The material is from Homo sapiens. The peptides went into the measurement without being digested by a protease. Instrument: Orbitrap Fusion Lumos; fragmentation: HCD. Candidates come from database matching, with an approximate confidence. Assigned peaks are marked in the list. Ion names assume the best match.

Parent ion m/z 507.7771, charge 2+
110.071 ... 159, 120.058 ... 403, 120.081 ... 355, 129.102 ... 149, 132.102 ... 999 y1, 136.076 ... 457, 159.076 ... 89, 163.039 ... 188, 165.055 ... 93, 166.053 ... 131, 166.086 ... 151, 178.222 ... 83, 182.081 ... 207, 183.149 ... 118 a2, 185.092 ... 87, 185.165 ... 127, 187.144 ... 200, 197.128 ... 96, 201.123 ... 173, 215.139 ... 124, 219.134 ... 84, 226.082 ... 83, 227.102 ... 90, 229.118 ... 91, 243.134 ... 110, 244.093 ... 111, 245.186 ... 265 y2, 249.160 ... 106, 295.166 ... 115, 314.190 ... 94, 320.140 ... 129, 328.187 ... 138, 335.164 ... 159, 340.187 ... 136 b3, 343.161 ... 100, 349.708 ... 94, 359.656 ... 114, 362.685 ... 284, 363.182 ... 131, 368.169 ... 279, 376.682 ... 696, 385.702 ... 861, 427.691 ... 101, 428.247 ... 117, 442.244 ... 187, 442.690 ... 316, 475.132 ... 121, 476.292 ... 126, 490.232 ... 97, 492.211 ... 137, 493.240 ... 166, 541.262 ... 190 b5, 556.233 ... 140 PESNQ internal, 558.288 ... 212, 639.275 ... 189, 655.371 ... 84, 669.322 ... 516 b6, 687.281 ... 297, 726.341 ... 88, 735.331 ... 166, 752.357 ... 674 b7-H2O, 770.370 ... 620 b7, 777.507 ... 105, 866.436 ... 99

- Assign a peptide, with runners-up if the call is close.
  1. LPESNQTLL | high, 95%

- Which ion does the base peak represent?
  Ion: y1. m/z: 132.102. Corresponds to the last residue (L), charge 1+.

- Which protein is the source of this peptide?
  Tubulin-specific chaperone D (TBCD, Q9BTW9), residues 285 to 293.